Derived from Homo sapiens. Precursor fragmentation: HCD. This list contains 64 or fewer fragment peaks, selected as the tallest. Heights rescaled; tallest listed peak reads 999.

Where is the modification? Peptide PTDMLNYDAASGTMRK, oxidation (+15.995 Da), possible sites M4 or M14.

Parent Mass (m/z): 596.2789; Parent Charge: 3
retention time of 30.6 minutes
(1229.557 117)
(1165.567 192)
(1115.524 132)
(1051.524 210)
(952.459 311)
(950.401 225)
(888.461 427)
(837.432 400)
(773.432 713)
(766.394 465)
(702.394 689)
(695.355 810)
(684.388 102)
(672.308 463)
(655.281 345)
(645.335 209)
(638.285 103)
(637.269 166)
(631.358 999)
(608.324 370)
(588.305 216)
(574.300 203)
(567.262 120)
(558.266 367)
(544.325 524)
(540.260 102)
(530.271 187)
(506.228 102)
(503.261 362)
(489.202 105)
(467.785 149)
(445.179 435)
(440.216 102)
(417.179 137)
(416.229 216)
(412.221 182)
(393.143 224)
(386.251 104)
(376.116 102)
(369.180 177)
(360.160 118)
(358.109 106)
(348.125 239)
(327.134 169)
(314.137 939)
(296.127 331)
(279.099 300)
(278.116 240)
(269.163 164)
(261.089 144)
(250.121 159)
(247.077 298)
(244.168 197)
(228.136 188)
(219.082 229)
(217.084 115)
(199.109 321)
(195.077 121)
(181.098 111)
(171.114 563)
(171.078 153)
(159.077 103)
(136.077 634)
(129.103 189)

With the modification on M14 there is a fit to b6 at 672.308, y6 at 695.355 and y7 at 766.394; with it on M4 there is not. The location is M14: PTDMLNYDAASGTM[Oxidation]RK.

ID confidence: 99%
Assignments: [(608.324, "y5"), (695.355, "y6"), (766.394, "y7"), (837.432, "y8"), (952.459, "y9"), (1115.524, "y10"), (1229.557, "y11"), (199.109, "b2"), (314.137, "b3"), (445.179, "b4"), (558.266, "b5"), (672.308, "b6"), (950.401, "b8"), (129.103, "y1-H2O"), (544.325, "y5-CH4SO"), (631.358, "y6-CH4SO"), (702.394, "y7-CH4SO"), (773.432, "y8-CH4SO"), (888.461, "y9-CH4SO"), (1051.524, "y10-CH4SO"), (1165.567, "y11-CH4SO"), (181.098, "b2-H2O"), (296.127, "b3-H2O"), (655.281, "b6-NH3"), (171.114, "a2"), (530.271, "a5"), (159.077, "internal AS"), (217.084, "internal TD"), (219.082, "internal DM-CO"), (228.136, "internal LN"), (247.077, "internal DM"), (250.121, "internal NY-CO"), (278.116, "internal NY"), (279.099, "internal YD"), (348.125, "internal TDM"), (360.160, "internal DML"), (393.143, "internal NYD"), (506.228, "internal LNYD"), (136.077, "Y immonium")]